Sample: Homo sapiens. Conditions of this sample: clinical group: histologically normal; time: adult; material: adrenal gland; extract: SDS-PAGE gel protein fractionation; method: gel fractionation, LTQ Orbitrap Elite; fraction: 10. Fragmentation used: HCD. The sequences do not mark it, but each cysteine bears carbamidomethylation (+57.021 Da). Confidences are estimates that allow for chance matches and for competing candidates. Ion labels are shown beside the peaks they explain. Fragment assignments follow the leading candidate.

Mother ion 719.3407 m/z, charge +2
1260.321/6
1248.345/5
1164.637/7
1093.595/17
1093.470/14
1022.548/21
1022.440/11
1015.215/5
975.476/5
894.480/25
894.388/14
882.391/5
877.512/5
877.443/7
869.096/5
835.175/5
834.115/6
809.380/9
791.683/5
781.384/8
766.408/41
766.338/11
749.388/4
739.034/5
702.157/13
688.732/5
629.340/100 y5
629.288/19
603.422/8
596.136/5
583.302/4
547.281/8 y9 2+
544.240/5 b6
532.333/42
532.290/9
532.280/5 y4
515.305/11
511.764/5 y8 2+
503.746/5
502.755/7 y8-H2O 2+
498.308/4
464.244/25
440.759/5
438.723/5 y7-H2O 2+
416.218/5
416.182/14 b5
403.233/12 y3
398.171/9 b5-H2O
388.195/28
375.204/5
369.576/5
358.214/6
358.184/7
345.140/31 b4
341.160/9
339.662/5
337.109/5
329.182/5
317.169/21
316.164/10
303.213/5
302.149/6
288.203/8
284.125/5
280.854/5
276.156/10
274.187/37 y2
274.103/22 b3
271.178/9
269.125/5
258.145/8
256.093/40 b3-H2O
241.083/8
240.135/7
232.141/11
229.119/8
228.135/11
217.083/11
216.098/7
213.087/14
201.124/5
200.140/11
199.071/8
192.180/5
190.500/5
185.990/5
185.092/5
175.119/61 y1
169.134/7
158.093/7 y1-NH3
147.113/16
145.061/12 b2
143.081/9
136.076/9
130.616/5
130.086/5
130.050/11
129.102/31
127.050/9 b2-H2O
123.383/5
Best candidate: GSEAAQQHPEEVR, confident
Modifications: none
Formula: C58H92N20O23
Explained intensity: 33%
From protein: Dipeptidyl peptidase 3 (DPP3, Q9NY33)
Position in protein: 129-141
Organism: Homo sapiens